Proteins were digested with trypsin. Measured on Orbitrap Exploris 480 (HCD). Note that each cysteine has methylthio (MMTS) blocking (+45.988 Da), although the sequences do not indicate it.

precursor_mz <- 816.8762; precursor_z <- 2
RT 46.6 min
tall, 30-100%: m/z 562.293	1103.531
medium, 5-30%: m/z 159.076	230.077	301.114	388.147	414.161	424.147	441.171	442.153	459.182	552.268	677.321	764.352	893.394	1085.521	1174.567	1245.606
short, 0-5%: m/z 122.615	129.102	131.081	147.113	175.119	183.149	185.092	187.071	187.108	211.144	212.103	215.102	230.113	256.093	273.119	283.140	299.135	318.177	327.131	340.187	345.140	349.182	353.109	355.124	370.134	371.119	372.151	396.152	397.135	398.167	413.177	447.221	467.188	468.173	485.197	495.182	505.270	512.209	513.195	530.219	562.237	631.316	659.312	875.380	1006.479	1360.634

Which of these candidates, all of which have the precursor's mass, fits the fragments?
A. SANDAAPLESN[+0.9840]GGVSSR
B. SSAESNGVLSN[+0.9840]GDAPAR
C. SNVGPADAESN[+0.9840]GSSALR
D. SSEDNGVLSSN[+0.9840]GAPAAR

Candidate A: SANDAAPLESN[+0.9840]GGVSSR. Matched b and y ion counts: 18 for A, 1 for B, 1 for C and 1 for D.

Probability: 99%
Explained peaks:
- a2+, 131.08
- b2+, 159.08
- y1+, 175.12
- internal PL-CO, 183.15
- internal DA, 187.07
- internal VS, 187.11
- internal PL, 211.14
- internal ND, 230.08
- b3-NH3+, 256.09
- b3+, 273.12
- internal AND, 301.11
- internal PLE, 340.19
- y3+, 349.18
- b4-H2O+, 370.13
- b4-NH3+, 371.12
- internal ANDA, 372.15
- b4+, 388.15
- b5-H2O+, 441.17
- b5-NH3+, 442.15
- b5+, 459.18
- y5+, 505.27
- b6-H2O+, 512.21
- b6-NH3+, 513.20
- b6+, 530.22
- y11++, 552.27
- y6+, 562.29
- y7-H2O+, 659.31
- y7+, 677.32
- y8+, 764.35
- y9-H2O+, 875.38
- y9+, 893.39
- y10+, 1006.48
- y11-H2O+, 1085.52
- y11+, 1103.53
- y12+, 1174.57
- y13+, 1245.61
- y14+, 1360.63